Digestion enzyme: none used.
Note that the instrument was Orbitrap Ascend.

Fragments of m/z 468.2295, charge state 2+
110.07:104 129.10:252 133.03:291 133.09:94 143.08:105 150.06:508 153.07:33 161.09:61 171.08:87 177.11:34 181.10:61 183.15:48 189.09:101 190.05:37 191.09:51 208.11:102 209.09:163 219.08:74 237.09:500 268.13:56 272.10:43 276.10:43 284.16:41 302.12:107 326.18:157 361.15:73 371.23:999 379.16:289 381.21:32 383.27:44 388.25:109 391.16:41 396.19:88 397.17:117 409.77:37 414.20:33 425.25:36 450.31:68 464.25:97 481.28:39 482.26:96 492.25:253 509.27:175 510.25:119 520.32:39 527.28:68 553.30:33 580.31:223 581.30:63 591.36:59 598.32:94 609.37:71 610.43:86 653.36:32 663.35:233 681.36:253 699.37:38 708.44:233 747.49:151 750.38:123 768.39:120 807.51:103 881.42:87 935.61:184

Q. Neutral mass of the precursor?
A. First m/z − 1.00728, then × 2: 934.444 Da.

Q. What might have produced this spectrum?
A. QPSTIATSM [0.99]

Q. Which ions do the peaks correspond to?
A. y1 = 150.06, y2 = 237.09, b4 = 414.20, b5 = 527.28, b6 = 598.32, b7 = 699.37, y2-H2O = 219.08, y4-H2O = 391.16, b2-H2O = 208.11, b2-NH3 = 209.09, b4-H2O = 396.19, b4-NH3 = 397.17, b5-H2O = 509.27, b5-NH3 = 510.25, b6-H2O = 580.31, b7-H2O = 681.36, b8-H2O = 768.39

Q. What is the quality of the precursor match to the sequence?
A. Referenced to the computed m/z of 468.2288, the error is +1.6 ppm.